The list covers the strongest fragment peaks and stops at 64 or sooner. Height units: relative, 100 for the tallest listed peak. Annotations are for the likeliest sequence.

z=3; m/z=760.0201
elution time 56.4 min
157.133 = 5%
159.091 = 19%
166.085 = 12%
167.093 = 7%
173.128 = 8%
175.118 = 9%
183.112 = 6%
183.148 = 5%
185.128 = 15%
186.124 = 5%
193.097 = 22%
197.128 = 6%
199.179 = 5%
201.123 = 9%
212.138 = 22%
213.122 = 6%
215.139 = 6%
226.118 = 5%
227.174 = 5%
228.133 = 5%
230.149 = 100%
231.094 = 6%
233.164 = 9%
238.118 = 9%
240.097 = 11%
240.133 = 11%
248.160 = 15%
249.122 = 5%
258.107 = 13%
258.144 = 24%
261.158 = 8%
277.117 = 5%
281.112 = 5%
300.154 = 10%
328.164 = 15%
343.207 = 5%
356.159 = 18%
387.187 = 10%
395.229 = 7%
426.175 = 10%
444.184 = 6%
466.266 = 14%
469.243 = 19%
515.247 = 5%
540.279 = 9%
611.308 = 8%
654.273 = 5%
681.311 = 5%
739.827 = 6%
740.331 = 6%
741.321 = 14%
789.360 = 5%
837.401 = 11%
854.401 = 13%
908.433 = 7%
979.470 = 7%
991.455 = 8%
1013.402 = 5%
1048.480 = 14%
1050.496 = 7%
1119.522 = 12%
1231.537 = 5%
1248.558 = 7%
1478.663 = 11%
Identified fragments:
248.160	y2 +TK
395.229	y3 +F
466.266	y4 +A
741.321	y6 +C[Carbamidomethyl]D
854.401	y7 +L
991.455	y8 +H
1048.480	y9 +G
1119.522	y10 +A
1248.558	y11 +E
1478.663	y13 +TE
739.827	y13^2+
789.360	y14^2+ +V
258.144	b2 +[Carbamidomethyl]-SL
387.187	b3 +E
515.247	b4 +Q
1231.537	y11-NH3
240.133	b2-H2O
230.149	a2
173.128	int. VT-CO
183.112	int. VT-H2O
201.123	int. VT
240.097	int. EQ-H2O
249.122	int. FT
258.107	int. EQ
426.175	int. EQW-H2O
444.184	int. EQW
159.091	imm W
740.331	y13^2+ 13C
Peptide: [Carbamidomethyl]-SLEQWVTEEAGHLC[Carbamidomethyl]DAFTK (70%)

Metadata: Conditions of this sample: genotype: wild type. Protein digestion was performed with trypsin. The data were collected using HCD fragmentation.